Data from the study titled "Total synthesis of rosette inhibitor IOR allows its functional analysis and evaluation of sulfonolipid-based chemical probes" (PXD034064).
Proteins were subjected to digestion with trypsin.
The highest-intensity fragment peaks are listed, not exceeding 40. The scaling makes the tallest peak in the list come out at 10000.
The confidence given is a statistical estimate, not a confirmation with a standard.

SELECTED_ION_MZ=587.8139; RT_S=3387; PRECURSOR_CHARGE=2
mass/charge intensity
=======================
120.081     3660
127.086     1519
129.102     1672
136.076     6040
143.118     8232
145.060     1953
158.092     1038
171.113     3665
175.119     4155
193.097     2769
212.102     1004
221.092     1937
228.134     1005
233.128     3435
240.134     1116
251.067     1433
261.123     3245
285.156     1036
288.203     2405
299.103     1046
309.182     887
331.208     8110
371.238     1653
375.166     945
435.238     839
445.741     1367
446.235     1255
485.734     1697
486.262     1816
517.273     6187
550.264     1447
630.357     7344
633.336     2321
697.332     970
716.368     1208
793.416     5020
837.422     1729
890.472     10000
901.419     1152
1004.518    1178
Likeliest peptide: GLNPYIADVGR - 0.99
Modifications: none | Explained intensity: 68% | Backbone bonds with an ion: 8 of 10 | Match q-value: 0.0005 | Organism: Echinicola pacifica | Neutral mass: 1173.613 Da | Order not fixed by the main ion series: G1-L2, V9-G10
What each peak is:
y8	890.472
a2	143.118
y3	331.208
y6	630.357
y5	517.273
Imm-Y	136.076
y7	793.416
y1	175.119
b2	171.113
int. PY-28	233.128
int. PY	261.123
y8^2	445.741
y4	446.235
y9	1004.518
y1-17	158.092
b3	285.156
int. LN	228.134
int. NP	212.102
int. NPY	375.166